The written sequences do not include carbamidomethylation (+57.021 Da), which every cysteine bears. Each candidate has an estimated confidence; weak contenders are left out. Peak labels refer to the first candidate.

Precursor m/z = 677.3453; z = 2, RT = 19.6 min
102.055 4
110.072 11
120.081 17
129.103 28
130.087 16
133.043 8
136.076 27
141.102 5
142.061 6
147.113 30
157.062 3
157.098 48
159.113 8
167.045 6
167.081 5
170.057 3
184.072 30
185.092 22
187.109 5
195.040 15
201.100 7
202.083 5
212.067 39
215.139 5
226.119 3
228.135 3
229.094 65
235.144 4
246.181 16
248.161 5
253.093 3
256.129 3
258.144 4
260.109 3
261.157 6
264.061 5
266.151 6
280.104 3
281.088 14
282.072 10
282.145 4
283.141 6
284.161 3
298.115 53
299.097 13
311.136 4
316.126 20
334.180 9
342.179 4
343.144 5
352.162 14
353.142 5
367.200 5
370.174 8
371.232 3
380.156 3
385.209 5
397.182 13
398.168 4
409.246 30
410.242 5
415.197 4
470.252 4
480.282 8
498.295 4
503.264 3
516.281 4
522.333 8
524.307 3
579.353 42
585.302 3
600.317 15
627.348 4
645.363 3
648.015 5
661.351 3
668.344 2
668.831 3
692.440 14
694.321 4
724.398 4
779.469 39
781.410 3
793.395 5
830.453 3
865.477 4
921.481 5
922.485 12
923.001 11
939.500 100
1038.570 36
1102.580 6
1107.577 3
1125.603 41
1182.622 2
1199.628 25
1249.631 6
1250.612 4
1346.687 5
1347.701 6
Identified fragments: 147.11: y1 +K, 246.18: y2 +V, 409.25: y3 +Y, 522.33: y4 +L, 579.35: y5 +G, 692.44: y6 +I, 779.47: y7 +S, 939.50: y8 +C, 470.25: y8 2+, 1038.57: y9 +V, 1125.60: y10 +S, 229.09: b2 +NN, 316.13: b3 +S, 415.20: b4 +V, 129.10: y1-H2O, 130.09: y1-NH3, 921.48: y8-H2O, 212.07: b2-NH3, 298.12: b3-H2O, 299.10: b3-NH3, 397.18: b4-H2O, 398.17: b4-NH3, 201.10: a2, 668.34: precursor-H2O 2+, 668.83: precursor-NH3 2+, 159.11: internal SV-CO, 184.07: internal NS-H2O, 187.11: internal SV, 202.08: internal NS, 258.14: internal SIG, 260.11: internal VC, 334.18: internal GLY, 371.23: internal SIGL, 133.04: imm. C(cam), 136.08: imm. Y
Candidate: NNSVCSIGLYVK (0.99)
PTMs: only the fixed ones
Chemical formula: C58H96N16O19S
Calculated monoisotopic mass: 1352.6758 Da
Precursor mass error: +0.2 ppm
Backbone bonds with an ion: 10 of 11
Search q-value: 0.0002
Taxon: Plasmodium falciparum
Order not fixed by the main ion series: none

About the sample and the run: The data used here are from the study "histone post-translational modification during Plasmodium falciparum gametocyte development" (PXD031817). The sample was prepared from Plasmodium falciparum 3D7. The peptides come from proteins digested with trypsin. Spectra from Q Exactive Plus.